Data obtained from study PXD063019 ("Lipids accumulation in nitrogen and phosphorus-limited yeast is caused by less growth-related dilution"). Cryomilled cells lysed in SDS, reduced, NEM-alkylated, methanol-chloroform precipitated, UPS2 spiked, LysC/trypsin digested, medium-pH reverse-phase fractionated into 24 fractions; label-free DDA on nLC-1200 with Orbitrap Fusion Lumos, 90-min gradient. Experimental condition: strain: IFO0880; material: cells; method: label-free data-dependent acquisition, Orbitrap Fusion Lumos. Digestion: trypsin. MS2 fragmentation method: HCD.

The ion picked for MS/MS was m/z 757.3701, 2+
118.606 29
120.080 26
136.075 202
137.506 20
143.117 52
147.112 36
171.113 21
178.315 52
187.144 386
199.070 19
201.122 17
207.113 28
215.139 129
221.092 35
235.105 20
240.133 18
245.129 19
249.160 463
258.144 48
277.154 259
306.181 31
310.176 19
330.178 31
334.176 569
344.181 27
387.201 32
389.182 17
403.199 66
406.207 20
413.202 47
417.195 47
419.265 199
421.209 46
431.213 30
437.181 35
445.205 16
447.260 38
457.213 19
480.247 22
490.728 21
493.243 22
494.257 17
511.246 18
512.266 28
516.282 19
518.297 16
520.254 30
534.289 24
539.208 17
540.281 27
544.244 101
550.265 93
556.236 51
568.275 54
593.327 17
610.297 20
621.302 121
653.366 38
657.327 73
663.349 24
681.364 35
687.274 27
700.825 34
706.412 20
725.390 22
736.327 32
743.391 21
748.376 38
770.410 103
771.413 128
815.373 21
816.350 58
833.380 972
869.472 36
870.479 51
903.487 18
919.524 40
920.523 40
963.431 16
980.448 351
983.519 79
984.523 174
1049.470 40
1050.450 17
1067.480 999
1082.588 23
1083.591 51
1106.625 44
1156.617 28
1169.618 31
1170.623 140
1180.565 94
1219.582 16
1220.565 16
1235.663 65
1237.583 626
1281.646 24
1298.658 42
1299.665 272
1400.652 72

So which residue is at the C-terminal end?
Lysine, symbol K.

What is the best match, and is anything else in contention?
* IYGISFPDTNQMK, probability 0.99

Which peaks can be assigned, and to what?
120.080 -> immonium F; 136.075 -> immonium Y; 143.117 -> internal GI-CO; 147.112 -> y1+; 171.113 -> internal GI; 201.122 -> internal IS; 207.113 -> internal SF-CO; 221.092 -> internal YG; 235.105 -> internal SF; 240.133 -> internal GIS-H2O; 245.129 -> internal FP; 249.160 -> a2+; 258.144 -> internal GIS; 277.154 -> b2+; 306.181 -> a3+; 334.176 -> b3+; 389.182 -> y3-NH3+; 406.207 -> y3+; 417.195 -> y7++; 419.265 -> a4+; 421.209 -> internal YGIS; 447.260 -> b4+; 490.728 -> y8++; 516.282 -> b5-H2O+; 520.254 -> y4+; 534.289 -> b5+; 556.236 -> internal PDTNQ; 610.297 -> y11-H2O++; 621.302 -> y5+; 653.366 -> a6+; 663.349 -> b6-H2O+; 681.364 -> b6+; 687.274 -> internal PDTNQM; 700.825 -> y12++; 736.327 -> y6+; 815.373 -> y7-H2O+; 816.350 -> y7-NH3+; 833.380 -> y7+; 963.431 -> y8-NH3+; 980.448 -> y8+; 1049.470 -> y9-H2O+; 1050.450 -> y9-NH3+; 1067.480 -> y9+; 1180.565 -> y10+; 1220.565 -> y11-NH3+; 1237.583 -> y11+; 1400.652 -> y12+
Likely co-fragmented peptide: TIESVNVIISM[+15.9949]YK (2+), giving 215.139 -> b2+; 310.176 -> y2+; 344.181 -> b3+; 431.213 -> b4+; 457.213 -> y3+; 544.244 -> y4+; 657.327 -> y5+; 743.391 -> b7+; 770.410 -> y6+; 983.519 -> y8+; 1082.588 -> y9+; 1169.618 -> y10+; 1298.658 -> y11+